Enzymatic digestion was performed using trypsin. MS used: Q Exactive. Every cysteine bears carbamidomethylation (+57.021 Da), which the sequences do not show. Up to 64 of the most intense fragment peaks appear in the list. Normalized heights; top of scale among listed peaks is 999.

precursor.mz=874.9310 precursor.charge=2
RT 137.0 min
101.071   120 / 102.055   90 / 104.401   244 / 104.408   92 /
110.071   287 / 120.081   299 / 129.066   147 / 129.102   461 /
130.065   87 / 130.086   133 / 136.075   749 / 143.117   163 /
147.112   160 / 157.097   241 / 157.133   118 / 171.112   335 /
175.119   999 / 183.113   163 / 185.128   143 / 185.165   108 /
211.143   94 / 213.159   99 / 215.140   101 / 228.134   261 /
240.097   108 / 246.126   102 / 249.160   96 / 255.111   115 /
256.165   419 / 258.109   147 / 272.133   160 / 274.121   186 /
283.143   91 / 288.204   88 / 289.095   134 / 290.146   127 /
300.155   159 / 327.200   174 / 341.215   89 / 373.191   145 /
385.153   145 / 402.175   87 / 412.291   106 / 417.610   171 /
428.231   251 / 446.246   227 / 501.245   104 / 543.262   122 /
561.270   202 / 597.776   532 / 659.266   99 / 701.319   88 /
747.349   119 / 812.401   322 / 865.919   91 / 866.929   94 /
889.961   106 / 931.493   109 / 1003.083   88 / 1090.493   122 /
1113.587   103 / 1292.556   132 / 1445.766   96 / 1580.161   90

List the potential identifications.
VGVALDSGGFAVDDRDR - very strong

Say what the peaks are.
- F immonium, 120.081
- a2, 129.102
- int. VA-28, 143.117
- b2, 157.097
- int. AL-28, 157.133
- int. VA, 171.112
- y1, 175.119
- int. AL, 185.128
- int. GVA, 228.134
- b3, 256.165
- y2-18, 272.133
- y2, 290.146
- int. ALD, 300.155
- b4, 327.200
- int. GVAL, 341.215
- y3-18, 428.231
- y3, 446.246
- y4-18, 543.262
- y4, 561.270
- y11^2+, 597.776
- y5-17, 659.266
- y14^2+, 747.349
- p-18^2+, 865.919
- y10-17, 1090.493
- y12-17, 1292.556